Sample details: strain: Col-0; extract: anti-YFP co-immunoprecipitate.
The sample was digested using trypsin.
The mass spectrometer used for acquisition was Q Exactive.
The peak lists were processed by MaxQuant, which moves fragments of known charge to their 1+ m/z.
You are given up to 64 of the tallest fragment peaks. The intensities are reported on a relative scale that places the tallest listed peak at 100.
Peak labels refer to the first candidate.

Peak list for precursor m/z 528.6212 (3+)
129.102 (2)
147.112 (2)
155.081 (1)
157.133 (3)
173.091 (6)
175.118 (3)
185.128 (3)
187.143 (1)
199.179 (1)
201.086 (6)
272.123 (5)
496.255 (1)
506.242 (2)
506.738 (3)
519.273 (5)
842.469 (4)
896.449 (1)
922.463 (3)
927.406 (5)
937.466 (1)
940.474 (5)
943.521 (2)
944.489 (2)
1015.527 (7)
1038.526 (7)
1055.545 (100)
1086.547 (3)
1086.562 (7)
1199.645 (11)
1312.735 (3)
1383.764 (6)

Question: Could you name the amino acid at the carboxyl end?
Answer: Lysine, written K.

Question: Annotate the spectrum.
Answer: 147.112 = y1, 944.489 = y8, 1015.527 = y9, 1086.562 = y10, 1199.645 = y11, 1312.735 = y12, 1383.764 = y13, 201.086 = b2, 272.123 = b3, 129.102 = y1-H2O, 173.091 = a2

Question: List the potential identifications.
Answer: AEAILAATNNRPTNK
Estimated probability: 99%

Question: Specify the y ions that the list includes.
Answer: y1, y8, y9, y10, y11, y12 and y13.